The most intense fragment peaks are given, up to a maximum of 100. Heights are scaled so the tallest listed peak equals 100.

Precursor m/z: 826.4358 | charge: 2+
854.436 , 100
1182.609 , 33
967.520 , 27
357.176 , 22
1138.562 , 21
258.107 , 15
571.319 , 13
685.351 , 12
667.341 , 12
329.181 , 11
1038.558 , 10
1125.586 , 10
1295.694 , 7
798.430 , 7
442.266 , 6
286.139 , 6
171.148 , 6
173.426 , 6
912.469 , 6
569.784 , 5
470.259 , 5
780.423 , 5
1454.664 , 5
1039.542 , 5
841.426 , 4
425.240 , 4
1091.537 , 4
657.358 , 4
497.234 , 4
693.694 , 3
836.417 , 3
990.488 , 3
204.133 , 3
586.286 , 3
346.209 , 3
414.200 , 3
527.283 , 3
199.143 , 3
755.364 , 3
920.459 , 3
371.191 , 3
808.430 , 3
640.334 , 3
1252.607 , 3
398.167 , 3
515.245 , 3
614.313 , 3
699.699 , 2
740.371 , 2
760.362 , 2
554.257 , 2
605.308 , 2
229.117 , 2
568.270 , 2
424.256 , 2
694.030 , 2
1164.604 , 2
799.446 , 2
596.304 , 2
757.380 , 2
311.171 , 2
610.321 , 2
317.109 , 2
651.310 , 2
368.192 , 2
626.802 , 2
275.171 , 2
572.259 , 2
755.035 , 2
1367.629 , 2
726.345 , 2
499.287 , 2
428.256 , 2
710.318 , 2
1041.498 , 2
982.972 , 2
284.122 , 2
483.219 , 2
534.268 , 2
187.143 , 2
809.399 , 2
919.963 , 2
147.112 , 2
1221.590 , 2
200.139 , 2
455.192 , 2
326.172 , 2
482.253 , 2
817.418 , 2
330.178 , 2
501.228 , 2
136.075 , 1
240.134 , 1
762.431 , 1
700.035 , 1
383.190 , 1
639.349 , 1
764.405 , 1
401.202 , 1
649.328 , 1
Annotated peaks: 147.112 y1, 204.133 y2, 229.117 EV internal, 258.107 b3, 275.171 y3, 284.122 PAS(fo) internal, 286.139 GEV internal, 329.181 y4-NH3, 346.209 y4, 357.176 b4, 368.192 PGAAA internal, 442.266 a5, 470.259 b5, 499.287 a6, 527.283 b6, 571.319 y7, 596.304 b7-H2O, 614.313 b7, 639.349 y15-H2O^2+, 657.358 a8, 667.341 b8-H2O, 685.351 b8, 757.380 y9, 780.423 b9-H2O, 798.430 b9, 836.417 y10-H2O, 854.436 y10, 967.520 y11, 1038.558 y12, 1125.586 y13, 1164.604 y14-H2O, 1182.609 y14, 1295.694 y15
Candidate: AGEVIGSALPAS(fo)PGAAAGK, probability 0.85 or something unlisted, probability 0.15
Mods: formylation on S12
Elemental formula: C71H118N20O25
Theoretical neutral mass: 1650.8577 Da
Error: -0.4 ppm
Share of listed intensity explained: 65%
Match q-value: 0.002

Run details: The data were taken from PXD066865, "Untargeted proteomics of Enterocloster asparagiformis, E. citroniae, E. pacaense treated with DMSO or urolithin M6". Conditions of this sample: material: cell lysate; treatment: vehicle (DMSO); time: 4 h. The digestion used trypsin. Analysis was carried out on Orbitrap Fusion.